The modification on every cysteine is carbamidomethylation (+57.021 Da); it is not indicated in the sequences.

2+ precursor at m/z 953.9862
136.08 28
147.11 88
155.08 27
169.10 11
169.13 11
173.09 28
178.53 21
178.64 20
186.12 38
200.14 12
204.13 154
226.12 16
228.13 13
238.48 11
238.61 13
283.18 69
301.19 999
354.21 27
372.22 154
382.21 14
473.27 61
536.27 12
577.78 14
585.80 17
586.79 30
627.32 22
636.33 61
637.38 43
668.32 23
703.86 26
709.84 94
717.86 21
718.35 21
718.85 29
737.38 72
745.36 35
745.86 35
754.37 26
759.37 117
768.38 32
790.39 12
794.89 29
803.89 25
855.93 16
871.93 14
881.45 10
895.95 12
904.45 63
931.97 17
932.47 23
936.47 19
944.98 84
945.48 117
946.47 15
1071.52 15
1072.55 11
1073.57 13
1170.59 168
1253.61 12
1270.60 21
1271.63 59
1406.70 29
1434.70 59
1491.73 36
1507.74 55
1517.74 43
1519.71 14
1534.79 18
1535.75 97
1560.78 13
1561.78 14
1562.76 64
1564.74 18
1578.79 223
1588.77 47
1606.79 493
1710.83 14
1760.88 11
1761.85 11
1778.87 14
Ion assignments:
147.11 y1 +K
204.13 y2 +G
301.19 y3 +P
372.22 y4 +A
473.27 y5 +T
737.38 y7 +TY
1270.60 y12
855.93 y17++
904.45 y18++ +P
382.21 b5
637.38 b7 +VR
1170.59 b12
585.80 b12++
1271.63 b13 +T
1434.70 b14 +Y
717.86 b14++
1535.75 b15 +T
768.38 b15++
1606.79 b16 +A
803.89 b16++
186.12 y2-H2O
283.18 y3-H2O
354.21 y4-H2O
1507.74 y14-H2O
627.32 b13-H2O++
1517.74 b15-H2O
759.37 b15-H2O++
1588.77 b16-H2O
794.89 b16-H2O++
871.93 b18-H2O++
169.13 a2
1406.70 a14
1578.79 a16
944.98 prec-H2O++
945.48 prec-NH3++
155.08 int. PG
169.10 int. AP
173.09 int. TA
226.12 int. PGA
228.13 int. AGV
136.08 imm Y
718.35 b14++ isotope
Interpretation: VPGAGVRPYTGDTYTAPGK (99%)
Mods: none | Explained intensity: 82% | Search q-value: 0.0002 | Neutral mass: 1905.958 Da | Stretches of unproven order: G3-G5, V6-R7, P8-D12

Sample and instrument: The sample under study is from Segatella baroniae B14. Prevotella bryantii B14 was grown anaerobically with or without monensin (ethanol vehicle control) and sampled over 72 h for label-free proteomics. The design compares monensin-treated and control cultures across time points, with triplicate cultures. Sample conditions: strain: B14; material: cells; medium: M2-B. Proteolysis was carried out with trypsin. Acquired on Q Exactive HF with HCD.